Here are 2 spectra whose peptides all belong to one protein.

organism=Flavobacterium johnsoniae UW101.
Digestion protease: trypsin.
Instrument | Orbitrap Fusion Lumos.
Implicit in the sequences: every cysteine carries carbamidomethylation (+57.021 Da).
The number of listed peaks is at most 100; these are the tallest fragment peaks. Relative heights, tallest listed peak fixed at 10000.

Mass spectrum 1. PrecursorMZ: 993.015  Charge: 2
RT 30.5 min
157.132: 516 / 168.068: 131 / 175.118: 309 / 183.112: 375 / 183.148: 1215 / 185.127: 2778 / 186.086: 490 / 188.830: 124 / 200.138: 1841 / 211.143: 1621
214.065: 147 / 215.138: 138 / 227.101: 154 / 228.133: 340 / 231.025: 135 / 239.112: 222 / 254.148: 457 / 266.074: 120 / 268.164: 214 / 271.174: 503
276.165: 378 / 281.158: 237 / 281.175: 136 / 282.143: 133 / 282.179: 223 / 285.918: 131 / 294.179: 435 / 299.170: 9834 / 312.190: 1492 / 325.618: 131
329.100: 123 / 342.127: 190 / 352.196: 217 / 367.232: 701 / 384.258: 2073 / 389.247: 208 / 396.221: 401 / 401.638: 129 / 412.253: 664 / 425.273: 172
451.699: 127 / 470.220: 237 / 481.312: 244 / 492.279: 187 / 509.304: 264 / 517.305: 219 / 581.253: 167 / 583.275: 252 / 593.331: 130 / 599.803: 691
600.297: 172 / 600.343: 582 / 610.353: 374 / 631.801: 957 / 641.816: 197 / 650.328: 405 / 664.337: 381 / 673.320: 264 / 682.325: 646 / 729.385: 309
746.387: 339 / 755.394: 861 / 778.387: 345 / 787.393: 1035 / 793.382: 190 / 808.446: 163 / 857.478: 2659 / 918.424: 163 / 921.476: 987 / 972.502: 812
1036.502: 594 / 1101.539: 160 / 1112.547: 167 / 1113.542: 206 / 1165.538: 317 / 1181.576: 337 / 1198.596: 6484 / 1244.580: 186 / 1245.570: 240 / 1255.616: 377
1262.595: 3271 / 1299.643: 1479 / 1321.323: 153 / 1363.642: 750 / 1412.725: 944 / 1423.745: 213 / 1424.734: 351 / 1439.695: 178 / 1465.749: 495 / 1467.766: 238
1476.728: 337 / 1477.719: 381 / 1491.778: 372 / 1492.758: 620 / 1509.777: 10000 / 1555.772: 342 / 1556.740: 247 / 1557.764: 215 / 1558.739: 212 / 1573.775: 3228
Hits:
- LANIPLTPEDKEM[Oxidation]QLTR - 99%
Marked peaks:
ion	m/z
y1	175.118
y2	276.165
y3	389.247
y4	517.305
y5	664.337
y6	793.382
y7	921.476
y8	1036.502
y9	1165.538
y9++	583.275
y10	1262.595
y10++	631.801
y11	1363.642
y11++	682.325
y12	1476.728
y13	1573.775
y13++	787.393
b2	185.127
b3	299.170
b4	412.253
b5	509.304
y5-CH4SO	600.343
y6-CH4SO	729.385
y7-CH4SO	857.478
y8-CH4SO	972.502
y9-CH4SO	1101.539
y10-CH4SO	1198.596
y10-H2O	1244.580
y10-NH3	1245.570
y10-CH4SO++	599.803
y11-CH4SO	1299.643
y11-CH4SO++	650.328
y11-H2O++	673.320
y12-CH4SO	1412.725
y13-CH4SO	1509.777
y13-H2O	1555.772
y13-NH3	1556.740
y13-CH4SO++	755.394
y13-H2O++	778.387
b3-H2O	281.158
b3-NH3	282.143
b5-NH3	492.279
a2	157.132
a3	271.174
a4	384.258
a5	481.312
internal PLT-H2O	294.179
internal PLT	312.190
internal PED	342.127
internal ANIP	396.221
internal IPLT	425.273
internal PEDK	470.220
y12 13C	1477.719

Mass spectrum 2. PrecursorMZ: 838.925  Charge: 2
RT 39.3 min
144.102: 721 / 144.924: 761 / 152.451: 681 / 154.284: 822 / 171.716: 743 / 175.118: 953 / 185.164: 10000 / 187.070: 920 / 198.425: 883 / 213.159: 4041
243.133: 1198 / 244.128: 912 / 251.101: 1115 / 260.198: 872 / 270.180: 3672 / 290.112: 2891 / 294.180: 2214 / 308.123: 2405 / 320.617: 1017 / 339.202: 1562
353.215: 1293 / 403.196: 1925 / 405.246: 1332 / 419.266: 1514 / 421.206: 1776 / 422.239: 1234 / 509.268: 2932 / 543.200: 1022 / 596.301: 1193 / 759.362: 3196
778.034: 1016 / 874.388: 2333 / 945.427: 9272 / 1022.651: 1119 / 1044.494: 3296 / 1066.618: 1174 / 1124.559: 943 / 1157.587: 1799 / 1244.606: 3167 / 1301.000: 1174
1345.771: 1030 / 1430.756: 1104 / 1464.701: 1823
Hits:
- VIGYSLVADYSSQFK - 99%
Marked peaks:
ion	m/z
y2	294.180
y3	422.239
y4	509.268
y5	596.301
y6	759.362
y7	874.388
y8	945.427
y9	1044.494
y10	1157.587
y11	1244.606
y13	1464.701
b2	213.159
b3	270.180
a2	185.164
internal AD	187.070
internal YS	251.101
internal GYS-H2O	290.112
internal GYS	308.123
internal IGYS	421.206

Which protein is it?
RagB/SusD domain protein (Fjoh_3524, A5FE35).

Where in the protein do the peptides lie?
LANIPLTPEDKEMQLTR (167-183), VIGYSLVADYSSQFK (247-261).

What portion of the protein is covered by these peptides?
Of 487 residues, they cover 32 (7%).